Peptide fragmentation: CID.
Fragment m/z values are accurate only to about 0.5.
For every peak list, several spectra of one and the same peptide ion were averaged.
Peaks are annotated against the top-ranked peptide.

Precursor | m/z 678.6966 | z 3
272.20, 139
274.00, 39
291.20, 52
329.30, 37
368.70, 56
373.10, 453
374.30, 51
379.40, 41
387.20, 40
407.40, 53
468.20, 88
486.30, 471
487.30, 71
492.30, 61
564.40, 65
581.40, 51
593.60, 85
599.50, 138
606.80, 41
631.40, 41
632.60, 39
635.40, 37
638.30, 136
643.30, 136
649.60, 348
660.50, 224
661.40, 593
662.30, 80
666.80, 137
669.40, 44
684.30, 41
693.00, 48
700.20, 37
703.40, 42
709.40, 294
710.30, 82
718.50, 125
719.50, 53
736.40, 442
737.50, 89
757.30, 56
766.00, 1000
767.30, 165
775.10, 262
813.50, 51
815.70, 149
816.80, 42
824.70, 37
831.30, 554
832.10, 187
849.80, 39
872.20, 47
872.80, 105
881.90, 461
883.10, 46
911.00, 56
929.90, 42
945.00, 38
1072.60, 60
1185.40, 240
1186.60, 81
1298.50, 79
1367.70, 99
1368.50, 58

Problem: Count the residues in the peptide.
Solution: Length: 19 residues.

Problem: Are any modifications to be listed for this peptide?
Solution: No, nothing to report.

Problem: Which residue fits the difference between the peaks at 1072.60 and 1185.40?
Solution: Gap 112.80: leucine or isoleucine (L/I), residue mass 113.08.

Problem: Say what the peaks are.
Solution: 272.20 -> y2 | 373.10 -> y3 | 736.40 -> y6 | 368.70 -> y6++ | 824.70 -> y15++ | 274.00 -> b3 | 387.20 -> b4 | 599.50 -> b6 | 1072.60 -> b11 | 1185.40 -> b12 | 593.60 -> b12++ | 1298.50 -> b13 | 831.30 -> b16++ | 881.90 -> b17++ | 631.40 -> y5-H2O | 709.40 -> y13-H2O++ | 815.70 -> y15-H2O++ | 581.40 -> b6-H2O | 638.30 -> b7-H2O | 1367.70 -> b14-H2O | 468.20 -> b5-H2O or y4-H2O | 486.30 -> y4 or b5 | 649.60 -> y5 or b13++ | 718.50 -> y13++ or y6-H2O | 766.00 -> b15-H2O++ or y14-H2O++ | 775.10 -> y14++ or b15++ | 374.30 -> y3 13C | 737.50 -> y6 13C | 1186.60 -> b12 13C | 1368.50 -> b14-H2O 13C

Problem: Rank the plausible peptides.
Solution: TGDLVLGSVDDLISYLTPR
Chance of being right: 99%

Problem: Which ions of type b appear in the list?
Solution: b3, b4, b6, b11, b12, b13, b16 and b17.

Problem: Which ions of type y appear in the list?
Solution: y2, y3, y6 and y15.

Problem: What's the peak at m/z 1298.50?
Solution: It is b13 at m/z 1298.50: the first 13 residues (TGDLVLGSVDDLI), charge 1+.